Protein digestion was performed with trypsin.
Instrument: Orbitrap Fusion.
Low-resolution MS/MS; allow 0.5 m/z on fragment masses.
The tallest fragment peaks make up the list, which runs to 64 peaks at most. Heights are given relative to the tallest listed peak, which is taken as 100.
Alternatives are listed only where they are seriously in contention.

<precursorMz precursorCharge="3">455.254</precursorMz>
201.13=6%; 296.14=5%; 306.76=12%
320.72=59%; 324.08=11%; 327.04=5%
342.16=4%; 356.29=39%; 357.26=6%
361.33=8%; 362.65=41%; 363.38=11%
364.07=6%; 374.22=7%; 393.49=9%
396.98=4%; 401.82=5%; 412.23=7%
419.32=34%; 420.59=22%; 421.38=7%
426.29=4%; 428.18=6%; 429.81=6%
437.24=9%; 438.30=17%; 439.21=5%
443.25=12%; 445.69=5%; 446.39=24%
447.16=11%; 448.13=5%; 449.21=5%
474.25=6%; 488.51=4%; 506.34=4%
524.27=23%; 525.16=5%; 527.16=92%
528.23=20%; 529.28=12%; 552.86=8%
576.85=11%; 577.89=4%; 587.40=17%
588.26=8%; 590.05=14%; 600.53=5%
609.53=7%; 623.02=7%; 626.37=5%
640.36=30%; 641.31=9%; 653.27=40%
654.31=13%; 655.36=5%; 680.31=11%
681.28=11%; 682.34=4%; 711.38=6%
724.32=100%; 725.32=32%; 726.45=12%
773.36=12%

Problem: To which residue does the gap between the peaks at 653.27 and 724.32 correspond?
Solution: The peaks are 71.05 apart, matching alanine (A) with residue mass 71.04.

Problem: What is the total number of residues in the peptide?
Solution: 12 residues long.

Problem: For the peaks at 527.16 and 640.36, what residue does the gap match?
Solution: The match is leucine or isoleucine (L/I): gap 113.20, residue mass 113.08.

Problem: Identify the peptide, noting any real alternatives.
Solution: {"KSPDVIAEYTLK": 0.99}

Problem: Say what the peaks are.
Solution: y3 (361.33), y4 (524.27), y5 (653.27), y6 (724.32), y6^2 (362.65), y7^2 (419.32), b4 (428.18), b5 (527.16), b6 (640.36), b6^2 (320.72), b7 (711.38), b7^2 (356.29), b8^2 (420.59), b10^2 (552.86), y4-H2O (506.34), b3-NH3 (296.14), y4 iso1 (525.16), b5 iso1 (528.23), b6 iso1 (641.31), y5 iso1 (654.31), y6 iso1 (725.32)

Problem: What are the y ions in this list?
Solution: y3, y4, y5, y6 and y7.